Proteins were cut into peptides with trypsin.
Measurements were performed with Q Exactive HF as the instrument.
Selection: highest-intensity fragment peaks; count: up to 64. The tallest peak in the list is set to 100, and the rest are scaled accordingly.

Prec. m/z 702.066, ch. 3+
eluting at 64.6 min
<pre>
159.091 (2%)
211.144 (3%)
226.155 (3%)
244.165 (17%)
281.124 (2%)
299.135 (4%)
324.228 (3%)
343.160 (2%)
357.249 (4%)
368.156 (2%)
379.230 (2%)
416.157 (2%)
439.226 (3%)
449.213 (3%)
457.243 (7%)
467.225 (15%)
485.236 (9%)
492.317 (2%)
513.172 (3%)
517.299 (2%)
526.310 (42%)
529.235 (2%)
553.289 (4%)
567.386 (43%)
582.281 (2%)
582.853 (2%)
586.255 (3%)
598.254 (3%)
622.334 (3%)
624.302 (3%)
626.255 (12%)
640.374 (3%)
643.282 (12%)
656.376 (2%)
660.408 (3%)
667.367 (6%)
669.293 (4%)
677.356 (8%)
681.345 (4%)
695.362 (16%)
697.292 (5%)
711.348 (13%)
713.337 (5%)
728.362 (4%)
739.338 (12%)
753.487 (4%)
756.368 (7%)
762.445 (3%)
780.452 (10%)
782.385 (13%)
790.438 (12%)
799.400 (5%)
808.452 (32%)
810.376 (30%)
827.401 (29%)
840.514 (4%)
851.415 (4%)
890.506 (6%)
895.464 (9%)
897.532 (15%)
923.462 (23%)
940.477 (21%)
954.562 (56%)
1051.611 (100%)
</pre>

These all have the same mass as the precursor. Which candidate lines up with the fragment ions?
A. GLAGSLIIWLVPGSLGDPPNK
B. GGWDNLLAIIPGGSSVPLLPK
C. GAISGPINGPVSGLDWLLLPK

Best fit: B

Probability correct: 99%
Peak annotations:
ion	m/z
y11	1051.611
y10	954.562
y5	567.386
y11++	526.310
b8-NH3	810.376
b8	827.401
b9-NH3	923.462
b9	940.477
y2	244.165
y9	897.532
b7-NH3	739.338
b6-NH3	626.255
b6	643.282
int(PGGSSV)	485.236
b7	756.368
y8	840.514
y3	357.249
y7	753.487
int(PGGS)	299.135
int(IIP)	324.228
b5-NH3	513.172
int(IP)	211.144
y2-H2O	226.155
y12++	582.853
y11-H2O++	517.299
immonium W	159.091
int(DNL)	343.160
b4	416.157